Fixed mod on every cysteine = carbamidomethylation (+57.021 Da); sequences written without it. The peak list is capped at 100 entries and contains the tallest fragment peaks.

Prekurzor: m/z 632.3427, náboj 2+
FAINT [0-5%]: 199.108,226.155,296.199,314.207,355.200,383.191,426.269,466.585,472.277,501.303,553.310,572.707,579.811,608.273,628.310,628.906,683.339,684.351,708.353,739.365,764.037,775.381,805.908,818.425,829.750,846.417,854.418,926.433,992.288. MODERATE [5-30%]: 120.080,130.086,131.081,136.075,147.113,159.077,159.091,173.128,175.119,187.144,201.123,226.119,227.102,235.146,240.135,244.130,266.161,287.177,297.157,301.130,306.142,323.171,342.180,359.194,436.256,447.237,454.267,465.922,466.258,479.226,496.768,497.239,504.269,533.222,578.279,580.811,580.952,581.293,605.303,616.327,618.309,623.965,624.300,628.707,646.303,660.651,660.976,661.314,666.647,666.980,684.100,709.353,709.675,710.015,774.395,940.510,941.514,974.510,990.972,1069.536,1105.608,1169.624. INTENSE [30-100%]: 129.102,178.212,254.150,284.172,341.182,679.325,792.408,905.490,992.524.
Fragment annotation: 147.113: y(1) +K, 284.172: y(2) +H, 447.237: y(3) +Y, 578.279: y(4) +M, 679.325: y(5) +T, 792.408: y(6) +L, 905.490: y(7) +I, 992.524: y(8) +S, 496.768: y(8)++, 1105.608: y(9) +I, 553.310: y(9)++, 159.077: b(2) +GT, 359.194: b(4) +IS, 472.277: b(5) +I, 129.102: y(1)-H2O, 130.086: y(1)-NH3, 266.161: y(2)-H2O, 661.314: y(5)-H2O, 774.395: y(6)-H2O, 775.381: y(6)-NH3, 974.510: y(8)-H2O, 254.150: b(3)-H2O, 341.182: b(4)-H2O, 454.267: b(5)-H2O, 131.081: a(2), 173.128: int(IS-CO), 201.123: int(IS), 296.199: int(ISI-H2O), 301.130: int(YH), 314.207: int(ISI), 533.222: int(TMYH), 136.075: immonium Y
Putative peptide: GTISILTMYHK
ID confidence: 99%
Modified residues: none
Monoisotopic mass: 1262.6693 Da
Matched intensity: 58%
Bond coverage: 9 of 10
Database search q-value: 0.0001
Protein match: Complement C3 (LOC714514, A0A5F7ZKP5)
Residues: 1427-1437
Species: Macaca mulatta
Observed mass: 1262.671 Da
Residues whose order the peaks leave open: G1-T2

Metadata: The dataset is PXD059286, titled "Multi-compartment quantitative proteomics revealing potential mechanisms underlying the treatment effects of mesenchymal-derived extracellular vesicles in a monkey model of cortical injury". Derived from Macaca mulatta. Experimental condition: material: depleted plasma; health: cortical injury of primary motor cortex; time: 14 days after injury (before second infusion). Proteolysis: trypsin. Fragment spectra were generated by HCD and measured on Orbitrap Fusion Lumos.